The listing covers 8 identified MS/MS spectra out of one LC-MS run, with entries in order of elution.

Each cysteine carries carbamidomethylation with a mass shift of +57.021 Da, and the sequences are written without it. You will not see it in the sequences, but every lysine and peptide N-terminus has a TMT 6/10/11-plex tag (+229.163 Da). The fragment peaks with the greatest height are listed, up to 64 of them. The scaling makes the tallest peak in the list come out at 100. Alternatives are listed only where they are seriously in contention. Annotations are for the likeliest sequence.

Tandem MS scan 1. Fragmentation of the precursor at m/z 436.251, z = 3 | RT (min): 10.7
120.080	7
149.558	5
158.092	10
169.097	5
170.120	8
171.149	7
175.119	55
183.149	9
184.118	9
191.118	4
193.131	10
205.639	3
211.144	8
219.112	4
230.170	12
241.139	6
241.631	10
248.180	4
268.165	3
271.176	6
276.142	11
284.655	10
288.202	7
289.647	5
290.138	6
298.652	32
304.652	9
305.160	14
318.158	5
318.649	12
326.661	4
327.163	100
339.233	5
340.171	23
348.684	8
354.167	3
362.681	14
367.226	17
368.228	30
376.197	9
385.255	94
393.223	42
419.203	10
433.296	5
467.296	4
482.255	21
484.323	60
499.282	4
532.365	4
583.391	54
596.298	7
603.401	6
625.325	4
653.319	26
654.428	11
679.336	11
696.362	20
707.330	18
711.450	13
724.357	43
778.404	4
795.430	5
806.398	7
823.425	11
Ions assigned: y1 = 175.119; y2 = 288.202; y3 = 385.255; y3²⁺ = 193.131; y4 = 484.323; y5 = 583.391; y6 = 654.428; y7 = 711.450; b1 = 367.226; b1²⁺ = 184.118; b2 = 482.255; b2²⁺ = 241.631; b3 = 596.298; b3²⁺ = 298.652; b4 = 653.319; b4²⁺ = 327.163; b5 = 724.357; b5²⁺ = 362.681; b6 = 823.425; y1-NH3 = 158.092; y2-NH3 = 271.176; y3-NH3 = 368.228; y4-NH3 = 467.296; b3-H2O²⁺ = 289.647; b3-NH3²⁺ = 290.138; b4-H2O²⁺ = 318.158; b4-NH3²⁺ = 318.649; b5-NH3 = 707.330; b5-NH3²⁺ = 354.167; b6-NH3 = 806.398; a1 = 339.233; a4 = 625.325; a5 = 696.362; a6 = 795.430; int PL-CO = 183.149; int PL = 211.144; tag ion = 230.170
Peptide matches: {"HDNGAVVPLR": "firm, 99%"}
Calculated monoisotopic mass: 1305.7356 Da | Matched intensity: 77% | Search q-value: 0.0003 | Taxon: Chaetomium thermophilum

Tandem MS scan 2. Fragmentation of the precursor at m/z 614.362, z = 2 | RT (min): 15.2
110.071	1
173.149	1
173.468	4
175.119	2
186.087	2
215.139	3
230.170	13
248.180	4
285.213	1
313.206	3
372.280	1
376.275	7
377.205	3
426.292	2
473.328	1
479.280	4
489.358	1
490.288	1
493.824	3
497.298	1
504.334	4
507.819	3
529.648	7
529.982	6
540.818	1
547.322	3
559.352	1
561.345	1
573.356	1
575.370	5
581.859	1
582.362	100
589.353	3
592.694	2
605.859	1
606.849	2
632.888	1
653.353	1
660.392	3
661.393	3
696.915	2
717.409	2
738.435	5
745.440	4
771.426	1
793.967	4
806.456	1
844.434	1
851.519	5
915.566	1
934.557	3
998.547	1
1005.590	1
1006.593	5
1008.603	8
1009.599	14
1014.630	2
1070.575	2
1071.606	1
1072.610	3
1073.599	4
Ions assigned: y1 = 376.275; y3 = 504.334; y4 = 575.370; y5 = 738.435; y6 = 851.519; b1 = 377.205; b2 = 490.288; b3 = 653.353; b2-CH4SO = 426.292; b3-CH4SO = 589.353; b4-CH4SO = 660.392; b5-CH4SO = 717.409; p-CH4SO²⁺ = 582.362; tag ion = 230.170
Peptide matches: {"M(ox)LYAGAK": "good, 90%"}
Calculated monoisotopic mass: 1226.7099 Da | Matched intensity: 54% | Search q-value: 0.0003 | Taxon: Chaetomium thermophilum

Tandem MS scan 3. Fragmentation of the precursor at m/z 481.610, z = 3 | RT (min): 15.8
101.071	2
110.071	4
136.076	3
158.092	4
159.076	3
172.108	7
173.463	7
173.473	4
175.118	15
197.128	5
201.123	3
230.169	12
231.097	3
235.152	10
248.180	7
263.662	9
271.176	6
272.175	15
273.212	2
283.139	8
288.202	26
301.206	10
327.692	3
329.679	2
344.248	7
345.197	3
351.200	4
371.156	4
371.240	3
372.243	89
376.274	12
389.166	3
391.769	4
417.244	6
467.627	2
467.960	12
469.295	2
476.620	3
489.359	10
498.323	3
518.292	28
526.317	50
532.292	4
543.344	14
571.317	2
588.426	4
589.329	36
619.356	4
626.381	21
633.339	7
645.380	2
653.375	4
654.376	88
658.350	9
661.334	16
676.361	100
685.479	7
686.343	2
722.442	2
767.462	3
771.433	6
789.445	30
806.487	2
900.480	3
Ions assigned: y1 = 175.118; y2 = 288.202; y3 = 417.244; y4 = 518.292; y5 = 589.329; y6 = 676.361; y7 = 789.445; b1 = 301.206; b2 = 372.243; b3 = 469.295; b4 = 526.317; b5 = 654.376; b6 = 767.462; y1-NH3 = 158.092; y2-NH3 = 271.176; y5-H2O = 571.317; y6-H2O = 658.350; y6-H2O²⁺ = 329.679; y7-H2O = 771.433; y8-NH3 = 900.480; a1 = 273.212; a2 = 344.248; a4 = 498.323; a5 = 626.381; int SA = 159.076; int LS = 201.123; int TE = 231.097; int PGQ = 283.139; int SATE = 389.166; imm. Q = 101.071; tag ion = 230.169
Peptide matches: {"AAPGQLSATEIR": "firm, 99%"}
Calculated monoisotopic mass: 1441.8092 Da | Matched intensity: 74% | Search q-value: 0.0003 | Taxon: Chaetomium thermophilum
Another precursor seems to contribute: ASSGEPPVIK (3+), giving y1 = 376.274; y2 = 489.359; b4 = 532.292; y3 = 588.426; b5 = 661.334; y4 = 685.479

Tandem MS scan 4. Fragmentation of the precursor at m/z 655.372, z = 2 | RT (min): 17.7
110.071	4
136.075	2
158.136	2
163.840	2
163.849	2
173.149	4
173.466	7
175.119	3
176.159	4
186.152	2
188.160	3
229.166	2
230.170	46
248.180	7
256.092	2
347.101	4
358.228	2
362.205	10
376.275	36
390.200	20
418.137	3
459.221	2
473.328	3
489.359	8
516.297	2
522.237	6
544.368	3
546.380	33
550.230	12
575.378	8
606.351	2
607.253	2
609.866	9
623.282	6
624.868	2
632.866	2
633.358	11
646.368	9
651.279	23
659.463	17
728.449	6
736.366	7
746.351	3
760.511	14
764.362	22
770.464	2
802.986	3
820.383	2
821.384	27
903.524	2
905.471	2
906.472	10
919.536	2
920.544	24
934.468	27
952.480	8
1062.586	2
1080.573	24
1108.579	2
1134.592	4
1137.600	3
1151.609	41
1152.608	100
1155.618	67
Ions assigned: y1 = 376.275; y2 = 489.359; y3 = 546.380; y4 = 659.463; y5 = 760.511; y6 = 920.544; b1 = 390.200; b2 = 550.230; b3 = 651.279; b4 = 764.362; b5 = 821.384; b6 = 934.468; y6-NH3 = 903.524; b4-H2O = 746.351; a1 = 362.205; a2 = 522.237; a3 = 623.282; a4 = 736.366; a6 = 906.472; p-H2O²⁺ = 646.368; tag ion = 230.170
Peptide matches: {"CCTLGIK": "firm, 99%"}
Calculated monoisotopic mass: 1308.7300 Da | Matched intensity: 50% | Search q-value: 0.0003 | Taxon: Chaetomium thermophilum

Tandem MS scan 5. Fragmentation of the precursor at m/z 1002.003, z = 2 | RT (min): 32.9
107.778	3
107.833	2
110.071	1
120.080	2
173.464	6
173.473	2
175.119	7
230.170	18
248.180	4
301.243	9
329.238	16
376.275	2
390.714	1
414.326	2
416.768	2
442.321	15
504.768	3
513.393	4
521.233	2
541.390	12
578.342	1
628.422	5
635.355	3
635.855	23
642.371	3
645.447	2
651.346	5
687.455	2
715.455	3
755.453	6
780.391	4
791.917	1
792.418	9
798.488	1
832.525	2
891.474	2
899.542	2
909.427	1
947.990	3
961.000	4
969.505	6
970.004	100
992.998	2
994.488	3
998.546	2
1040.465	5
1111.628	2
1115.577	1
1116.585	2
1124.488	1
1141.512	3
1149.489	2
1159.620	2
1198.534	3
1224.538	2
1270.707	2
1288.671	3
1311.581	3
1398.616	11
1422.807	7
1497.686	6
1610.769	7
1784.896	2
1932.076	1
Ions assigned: y1 = 175.119; y5 = 651.346; y6 = 780.391; y7 = 909.427; y8 = 1040.465; y9 = 1141.512; b1 = 329.238; b2 = 442.321; b3 = 541.390; b4 = 628.422; b5 = 715.455; y4-NH3 = 521.233; y9-NH3 = 1124.488; y11-CH4SO = 1311.581; y12-CH4SO = 1398.616; y13-CH4SO = 1497.686; y14-CH4SO = 1610.769; b6-CH4SO = 798.488; b7-CH4SO = 899.542; b9-CH4SO = 1159.620; a1 = 301.243; a2 = 414.326; a3 = 513.393; a5 = 687.455; p-CH4SO²⁺ = 970.004; p-H2O²⁺ = 992.998; imm. F = 120.080; tag ion = 230.170
Peptide matches: {"VLVSSM(ox)TMEEIFSER": "firm, 99%"}
Calculated monoisotopic mass: 2001.9954 Da | Matched intensity: 67% | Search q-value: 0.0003 | Taxon: Chaetomium thermophilum

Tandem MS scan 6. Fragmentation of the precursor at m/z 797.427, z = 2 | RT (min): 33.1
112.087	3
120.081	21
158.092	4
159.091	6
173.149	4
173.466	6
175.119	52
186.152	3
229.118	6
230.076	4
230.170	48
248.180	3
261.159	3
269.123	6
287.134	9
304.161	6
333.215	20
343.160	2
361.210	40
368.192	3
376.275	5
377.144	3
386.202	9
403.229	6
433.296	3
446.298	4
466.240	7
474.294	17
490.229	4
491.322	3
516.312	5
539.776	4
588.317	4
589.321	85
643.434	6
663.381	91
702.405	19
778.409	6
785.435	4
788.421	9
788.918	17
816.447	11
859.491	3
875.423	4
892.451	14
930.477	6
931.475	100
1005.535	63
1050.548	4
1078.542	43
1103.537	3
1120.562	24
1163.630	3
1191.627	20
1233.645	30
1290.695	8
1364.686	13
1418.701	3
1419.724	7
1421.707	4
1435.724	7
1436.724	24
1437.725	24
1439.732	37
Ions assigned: y1 = 175.119; y2 = 304.161; y3 = 403.229; y4 = 516.312; y5 = 663.381; y6 = 778.409; y7 = 892.451; y8 = 1005.535; y9 = 1120.562; y10 = 1233.645; b1 = 361.210; b2 = 474.294; b3 = 589.321; b4 = 702.405; b5 = 816.447; b6 = 931.475; b7 = 1078.542; b8 = 1191.627; b9 = 1290.695; y1-NH3 = 158.092; y2-NH3 = 287.134; y3-NH3 = 386.202; y7-NH3 = 875.423; y9-NH3 = 1103.537; a1 = 333.215; a2 = 446.298; a7 = 1050.548; a8 = 1163.630; p-H2O²⁺ = 788.421; p-NH3²⁺ = 788.918; int LD = 229.118; int ND = 230.076; int FI = 261.159; int DIN = 343.160; int NDF = 377.144; int INDF = 490.229; imm. R-NH3 = 112.087; imm. F = 120.081; tag ion = 230.170
Peptide matches: {"MLDINDFIVER": "firm, 99%"}
Calculated monoisotopic mass: 1592.8435 Da | Matched intensity: 81% | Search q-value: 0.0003 | Taxon: Chaetomium thermophilum

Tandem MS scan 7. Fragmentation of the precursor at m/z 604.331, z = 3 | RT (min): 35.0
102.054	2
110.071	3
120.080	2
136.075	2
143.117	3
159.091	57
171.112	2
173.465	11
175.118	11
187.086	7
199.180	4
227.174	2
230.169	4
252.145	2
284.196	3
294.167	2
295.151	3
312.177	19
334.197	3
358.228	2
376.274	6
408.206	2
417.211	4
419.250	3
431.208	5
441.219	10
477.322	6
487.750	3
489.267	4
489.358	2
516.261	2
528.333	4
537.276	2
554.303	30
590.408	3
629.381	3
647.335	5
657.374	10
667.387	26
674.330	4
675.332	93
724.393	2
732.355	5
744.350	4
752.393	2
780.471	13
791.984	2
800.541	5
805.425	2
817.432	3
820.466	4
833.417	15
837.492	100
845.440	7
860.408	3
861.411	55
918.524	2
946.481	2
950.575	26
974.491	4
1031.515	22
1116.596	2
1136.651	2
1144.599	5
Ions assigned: y1 = 175.118; y2 = 312.177; y3 = 441.219; y4 = 554.303; y5 = 667.387; y5²⁺ = 334.197; y6 = 780.471; y7 = 837.492; y7²⁺ = 419.250; y8 = 950.575; y9 = 1136.651; b2 = 358.228; b3 = 489.267; b5 = 675.332; b6 = 861.411; b7 = 974.491; b8 = 1031.515; b9 = 1144.599; y2-H2O = 294.167; y2-NH3 = 295.151; y4-NH3 = 537.276; y7-NH3 = 820.466; a5 = 647.335; a6 = 833.417; int LG-CO = 143.117; int LG = 171.112; int LI-CO = 199.180; int LI = 227.174; int LGL = 284.196; imm. E = 102.054; imm. H = 110.071; imm. W = 159.091; tag ion = 230.169
Peptide matches: {"GAMDAWLGLILEHR": "firm, 99%"}
Calculated monoisotopic mass: 1809.9763 Da | Matched intensity: 82% | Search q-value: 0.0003 | Taxon: Chaetomium thermophilum

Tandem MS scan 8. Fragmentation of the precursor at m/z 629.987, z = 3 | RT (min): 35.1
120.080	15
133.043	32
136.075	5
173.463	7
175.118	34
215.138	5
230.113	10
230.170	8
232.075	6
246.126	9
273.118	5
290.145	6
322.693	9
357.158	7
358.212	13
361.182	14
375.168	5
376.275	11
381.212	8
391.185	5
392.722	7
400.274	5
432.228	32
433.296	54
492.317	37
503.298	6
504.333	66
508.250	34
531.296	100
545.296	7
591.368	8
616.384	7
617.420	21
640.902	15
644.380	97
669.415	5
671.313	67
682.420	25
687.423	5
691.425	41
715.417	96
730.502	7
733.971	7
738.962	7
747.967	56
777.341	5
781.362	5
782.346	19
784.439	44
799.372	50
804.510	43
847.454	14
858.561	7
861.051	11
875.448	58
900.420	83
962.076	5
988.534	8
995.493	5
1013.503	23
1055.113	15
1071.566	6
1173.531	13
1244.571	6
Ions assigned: y1 = 175.118; y2 = 290.145; y3 = 361.182; y4 = 508.250; y5 = 671.313; y6 = 799.372; y7 = 900.420; y8 = 1013.503; y9 = 1173.531; y10 = 1244.571; b2 = 432.228; b3 = 531.296; b4 = 644.380; b5 = 715.417; b6 = 875.448; b7 = 988.534; y2-NH3 = 273.118; y6-H2O = 781.362; y6-NH3 = 782.346; y6-H2O²⁺ = 391.185; y8-H2O = 995.493; b8-H2O = 1071.566; a3 = 503.298; a4 = 616.384; a5 = 687.423; a6 = 847.454; int LT = 215.138; int TQ = 230.113; int AC = 232.075; int CLT-H2O = 357.158; int CLT = 375.168; imm. F = 120.080; imm. C(cam) = 133.043; imm. Y = 136.075; tag ion = 230.170
Peptide matches: {"SDVIACLTQYFADR": "firm, 99%"}
Calculated monoisotopic mass: 1886.9399 Da | Matched intensity: 62% | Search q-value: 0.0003 | Taxon: Chaetomium thermophilum

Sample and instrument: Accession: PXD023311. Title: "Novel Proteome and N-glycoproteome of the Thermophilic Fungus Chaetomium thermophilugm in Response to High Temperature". The sample was obtained from Thermochaetoides thermophila. Conditions of this sample: strain: CGMCC 3.17990; material: mycelium; medium: CCM medium; time: 3 days growth; temperature: 30, 50 and 55 °C mixed in one TMT set; fraction: 1. Enzyme: trypsin. Fragmentation was carried out by HCD, with Q Exactive Plus as the instrument.